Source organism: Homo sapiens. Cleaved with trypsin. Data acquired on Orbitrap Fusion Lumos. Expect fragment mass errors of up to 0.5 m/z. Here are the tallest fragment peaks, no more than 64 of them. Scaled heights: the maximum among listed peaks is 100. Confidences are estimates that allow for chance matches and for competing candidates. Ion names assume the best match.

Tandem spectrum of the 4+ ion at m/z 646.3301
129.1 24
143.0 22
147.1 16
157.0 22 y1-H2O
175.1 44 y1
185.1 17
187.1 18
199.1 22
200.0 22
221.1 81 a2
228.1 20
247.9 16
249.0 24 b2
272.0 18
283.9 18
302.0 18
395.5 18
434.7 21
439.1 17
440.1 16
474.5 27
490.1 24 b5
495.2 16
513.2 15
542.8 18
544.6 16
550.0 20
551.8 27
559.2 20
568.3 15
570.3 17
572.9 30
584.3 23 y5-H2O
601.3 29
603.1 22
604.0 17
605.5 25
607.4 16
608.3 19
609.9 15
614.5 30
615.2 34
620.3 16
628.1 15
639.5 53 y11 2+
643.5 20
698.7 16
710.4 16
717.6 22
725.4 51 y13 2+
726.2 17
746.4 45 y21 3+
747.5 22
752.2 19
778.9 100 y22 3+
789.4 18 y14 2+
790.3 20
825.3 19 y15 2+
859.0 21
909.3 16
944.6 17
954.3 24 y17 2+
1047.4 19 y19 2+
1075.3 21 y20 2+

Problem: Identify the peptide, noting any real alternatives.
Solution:
- TFPSGGEEEAKGDAHLRPTSLVQR, 99%

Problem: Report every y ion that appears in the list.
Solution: y1, y11, y13, y14, y15, y17, y19, y20, y21 and y22.